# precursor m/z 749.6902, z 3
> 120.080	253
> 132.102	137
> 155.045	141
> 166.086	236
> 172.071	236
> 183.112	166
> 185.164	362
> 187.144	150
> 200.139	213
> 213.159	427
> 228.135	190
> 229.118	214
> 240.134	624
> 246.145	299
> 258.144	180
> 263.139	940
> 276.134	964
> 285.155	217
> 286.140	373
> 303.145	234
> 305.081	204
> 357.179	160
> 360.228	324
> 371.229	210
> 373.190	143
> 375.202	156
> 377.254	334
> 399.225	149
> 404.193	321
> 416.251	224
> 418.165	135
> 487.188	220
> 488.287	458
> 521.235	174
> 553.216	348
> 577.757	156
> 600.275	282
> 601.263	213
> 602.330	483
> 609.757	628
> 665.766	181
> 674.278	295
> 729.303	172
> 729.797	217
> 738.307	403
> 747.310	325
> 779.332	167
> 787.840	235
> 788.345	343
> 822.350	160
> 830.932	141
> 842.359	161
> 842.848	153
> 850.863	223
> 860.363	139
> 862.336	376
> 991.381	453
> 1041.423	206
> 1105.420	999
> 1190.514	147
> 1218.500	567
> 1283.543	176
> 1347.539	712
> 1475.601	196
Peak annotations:
132.102  y1
172.071  int(GN)
228.135  y2-H2O
229.118  y2-NH3
240.134  int(SGI-H2O)
246.145  y2
258.144  int(SGI)
285.155  y3-H2O
286.140  y3-NH3
357.179  int(ENL)
371.229  int(SGII)
399.225  y4-NH3
416.251  y4
487.188  b8-H2O 2+
553.216  b9 2+
600.275  b5
609.757  b10 2+
665.766  b11-NH3 2+
674.278  b11 2+
729.303  b6-H2O
729.797  b12-NH3 2+
738.307  b12 2+
747.310  b6
779.332  b13-NH3 2+
787.840  b13 2+
788.345  b13 2+ M+1
822.350  b14-H2O 2+
850.863  b15-H2O 2+
862.336  b7
991.381  b8
1041.423  b9-CH4SO
1105.420  b9
1190.514  a10
1218.500  b10
1283.543  b11-CH4SO
1347.539  b11
1475.601  b12
Plausible peptides: {"ARENEM[Oxidation]DENLEQVSGIIGNL": "99%"}
Modifications: oxidation on M6
Theoretical neutral mass: 2246.0485 Da
Error: +0.1 ppm
Explained intensity: 59%
Bond coverage: 12 of 19
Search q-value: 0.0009
Source protein: Synaptosomal-associated protein 25 (SNAP25, P60880)
Location: 141-160
Observed mass: 2246.049 Da
Peptide ends: one end was not made by the enzyme

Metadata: The sample material stems from Homo sapiens. The sample was digested using chymotrypsin. Spectra were acquired by HCD fragmentation; the instrument was Orbitrap Eclipse.